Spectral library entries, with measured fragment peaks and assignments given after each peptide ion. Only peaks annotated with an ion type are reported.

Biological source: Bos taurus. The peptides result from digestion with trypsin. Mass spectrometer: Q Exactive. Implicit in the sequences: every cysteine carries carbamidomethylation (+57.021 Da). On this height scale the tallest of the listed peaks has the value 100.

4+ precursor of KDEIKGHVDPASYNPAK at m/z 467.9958
315.204 <100> "y3",
129.103 <84> "y1-H2O",
136.076 <83> "immonium Y",
511.769 <68> "b9(2+)",
679.344 <63> "y6",
147.114 <39> "y1",
592.315 <38> "y5",
429.247 <38> "y4",
130.087 <18> "y1-NH3",
503.255 <18> "b9-NH3(2+)",
110.072 <18> "immonium H",
750.382 <15> "y7",
102.056 <14> "immonium E",
201.124 <13> "y2-NH3",
218.151 <13> "y2",
595.813 <13> "b11(2+)",
847.435 <13> "y8",
412.221 <11> "y4-NH3",
409.185 <10> "internal GHVD",
341.515 <9> "b9(3+)",
226.120 <9> "b2-H2O"
Confidence: almost certain, 99%